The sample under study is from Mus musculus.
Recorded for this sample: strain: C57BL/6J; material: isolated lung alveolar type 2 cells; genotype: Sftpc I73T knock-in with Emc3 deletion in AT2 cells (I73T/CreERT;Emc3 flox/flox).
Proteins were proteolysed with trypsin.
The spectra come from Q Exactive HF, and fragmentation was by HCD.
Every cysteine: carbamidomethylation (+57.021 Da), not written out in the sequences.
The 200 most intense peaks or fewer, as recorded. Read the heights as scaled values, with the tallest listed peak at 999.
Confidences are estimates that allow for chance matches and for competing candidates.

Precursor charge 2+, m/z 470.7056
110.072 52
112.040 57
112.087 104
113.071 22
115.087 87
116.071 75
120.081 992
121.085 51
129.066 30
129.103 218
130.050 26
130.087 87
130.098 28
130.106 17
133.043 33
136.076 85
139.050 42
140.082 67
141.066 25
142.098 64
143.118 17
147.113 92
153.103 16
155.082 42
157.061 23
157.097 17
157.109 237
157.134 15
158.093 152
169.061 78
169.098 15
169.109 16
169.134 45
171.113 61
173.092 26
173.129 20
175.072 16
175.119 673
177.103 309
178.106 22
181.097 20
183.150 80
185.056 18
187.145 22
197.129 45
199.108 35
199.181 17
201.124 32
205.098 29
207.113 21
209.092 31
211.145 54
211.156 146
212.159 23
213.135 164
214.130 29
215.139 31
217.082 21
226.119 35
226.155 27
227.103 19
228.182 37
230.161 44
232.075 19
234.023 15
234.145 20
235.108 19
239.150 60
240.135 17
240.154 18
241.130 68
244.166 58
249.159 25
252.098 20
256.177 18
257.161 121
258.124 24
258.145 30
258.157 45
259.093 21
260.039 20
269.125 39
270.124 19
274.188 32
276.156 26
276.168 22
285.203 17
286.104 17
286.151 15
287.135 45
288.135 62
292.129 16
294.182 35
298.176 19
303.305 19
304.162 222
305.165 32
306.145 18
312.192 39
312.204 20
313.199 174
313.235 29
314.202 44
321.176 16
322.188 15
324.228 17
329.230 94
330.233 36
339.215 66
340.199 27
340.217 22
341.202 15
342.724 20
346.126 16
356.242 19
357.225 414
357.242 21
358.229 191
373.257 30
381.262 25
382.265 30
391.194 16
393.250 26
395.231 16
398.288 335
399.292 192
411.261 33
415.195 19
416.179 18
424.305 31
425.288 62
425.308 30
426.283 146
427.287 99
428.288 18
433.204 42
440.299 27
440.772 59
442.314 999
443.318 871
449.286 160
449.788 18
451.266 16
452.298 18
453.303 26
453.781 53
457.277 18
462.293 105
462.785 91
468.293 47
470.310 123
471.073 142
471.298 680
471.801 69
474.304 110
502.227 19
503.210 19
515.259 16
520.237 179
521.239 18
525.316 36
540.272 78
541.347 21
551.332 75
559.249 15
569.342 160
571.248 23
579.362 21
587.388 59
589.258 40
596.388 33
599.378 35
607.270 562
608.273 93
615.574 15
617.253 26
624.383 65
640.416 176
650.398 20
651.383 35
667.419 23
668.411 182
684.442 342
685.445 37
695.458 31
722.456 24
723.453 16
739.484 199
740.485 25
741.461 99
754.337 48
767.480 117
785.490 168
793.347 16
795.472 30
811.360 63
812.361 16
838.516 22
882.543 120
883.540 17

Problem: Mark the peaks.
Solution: y1 +R (175.119), y2 +E (304.162), y3 +E (433.204), y4 +S (520.237), y5 +S (607.270), y6 +F (754.337), y7 +G (811.360), b1 +(+42.01)-S (130.050), y1-H2O (157.109), y1-NH3 (158.093), y2-H2O (286.151), y2-NH3 (287.135), y3-H2O (415.195), y3-NH3 (416.179), y4-H2O (502.227), y4-NH3 (503.210), y5-H2O (589.258), y7-H2O (793.347), b2-H2O (169.061), a3 (306.145), GFS internal (292.129), SEE internal (346.126), immonium R-NH3 (112.087), immonium F (120.081), immonium F isotope (121.085), y2 isotope (305.165), y4 isotope (521.239), y5 isotope (608.273), y7 isotope (812.361)

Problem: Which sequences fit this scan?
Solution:
1) (+42.01)-SGFSSEER (confidence 99%)
Probable second peptide in the scan: RTPITVVR (2+), giving b2 (258.157), y2 (274.188), y3 (373.257), b4 (468.293), y4 (474.304), b5 (569.342), y5 (587.388), b6 (668.411), y6 (684.442), b7 (767.480), y7 (785.490)